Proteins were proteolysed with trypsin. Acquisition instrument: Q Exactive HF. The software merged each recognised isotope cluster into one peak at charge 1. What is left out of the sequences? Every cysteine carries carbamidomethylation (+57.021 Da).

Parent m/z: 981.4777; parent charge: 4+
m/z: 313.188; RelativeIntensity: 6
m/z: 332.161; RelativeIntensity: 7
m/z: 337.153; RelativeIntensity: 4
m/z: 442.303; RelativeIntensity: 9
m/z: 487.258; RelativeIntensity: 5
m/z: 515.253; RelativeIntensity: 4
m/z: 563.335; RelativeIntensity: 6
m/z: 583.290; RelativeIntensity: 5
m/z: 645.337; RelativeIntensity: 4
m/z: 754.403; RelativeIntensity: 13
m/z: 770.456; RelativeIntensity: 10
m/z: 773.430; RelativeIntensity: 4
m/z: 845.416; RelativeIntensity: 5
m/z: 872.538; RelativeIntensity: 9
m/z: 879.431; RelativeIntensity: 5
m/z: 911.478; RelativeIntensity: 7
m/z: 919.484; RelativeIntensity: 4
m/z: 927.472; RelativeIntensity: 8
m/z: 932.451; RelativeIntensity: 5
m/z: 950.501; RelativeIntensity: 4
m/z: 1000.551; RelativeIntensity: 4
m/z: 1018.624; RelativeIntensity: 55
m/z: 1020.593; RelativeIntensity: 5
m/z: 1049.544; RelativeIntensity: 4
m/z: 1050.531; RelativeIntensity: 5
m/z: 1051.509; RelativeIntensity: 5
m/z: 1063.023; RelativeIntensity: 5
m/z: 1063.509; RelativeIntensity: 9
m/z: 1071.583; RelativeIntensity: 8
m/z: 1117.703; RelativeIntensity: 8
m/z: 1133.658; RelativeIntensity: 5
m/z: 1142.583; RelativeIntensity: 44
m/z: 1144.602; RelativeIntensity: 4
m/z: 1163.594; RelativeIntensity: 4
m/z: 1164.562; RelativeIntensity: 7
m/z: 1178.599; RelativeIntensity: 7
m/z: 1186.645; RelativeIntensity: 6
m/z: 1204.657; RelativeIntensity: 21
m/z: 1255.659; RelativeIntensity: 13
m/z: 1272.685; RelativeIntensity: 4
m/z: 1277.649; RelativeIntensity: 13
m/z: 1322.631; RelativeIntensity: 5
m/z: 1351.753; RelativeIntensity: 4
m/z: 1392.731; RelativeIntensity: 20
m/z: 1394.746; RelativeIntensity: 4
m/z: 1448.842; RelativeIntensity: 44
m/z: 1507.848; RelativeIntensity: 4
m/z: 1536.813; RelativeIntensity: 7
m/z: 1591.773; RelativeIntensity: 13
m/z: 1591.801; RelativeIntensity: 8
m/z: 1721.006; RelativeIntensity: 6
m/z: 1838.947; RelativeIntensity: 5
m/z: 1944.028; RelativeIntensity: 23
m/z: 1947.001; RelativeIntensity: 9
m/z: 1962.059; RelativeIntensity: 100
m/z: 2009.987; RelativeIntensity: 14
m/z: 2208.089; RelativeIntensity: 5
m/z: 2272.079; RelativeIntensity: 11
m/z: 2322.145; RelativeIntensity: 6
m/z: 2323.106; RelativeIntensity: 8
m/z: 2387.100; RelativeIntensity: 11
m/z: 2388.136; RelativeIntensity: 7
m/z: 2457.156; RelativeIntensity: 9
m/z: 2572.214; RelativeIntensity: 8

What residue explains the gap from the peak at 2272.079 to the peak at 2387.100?
The gap is 115.021, which matches aspartate (D), residue mass 115.027.

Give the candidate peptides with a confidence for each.
AIQIHPLVCTAFNADFDGDQM[Oxidation]AVHLPLSAEAQAEAR
Estimated confidence: 99%

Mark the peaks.
645.337: y6
845.416: y8
932.451: y9
1142.583: y11
1255.659: y12
1392.731: y13
919.484: y17^2
2009.987: y19
1063.023: y20^2
2272.079: y21
2387.100: y22
2572.214: y24
313.188: b3
563.335: b5
872.538: b8
1204.657: b11
1351.753: b12
1536.813: b14
1050.531: b29^3
773.430: y15-NH3^2
2208.089: y21-CH4SO
2323.106: y22-CH4SO
1186.645: b11-H2O
1063.509: y20^2 13C
2388.136: y22 13C

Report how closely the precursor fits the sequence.
Against the calculated m/z of 981.4767, the error is +1.0 ppm.

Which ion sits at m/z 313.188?
The ion observed at m/z 313.188 is b3. It represents the first 3 residues (AIQ), charge 1+.

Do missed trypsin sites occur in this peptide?
Count: 0.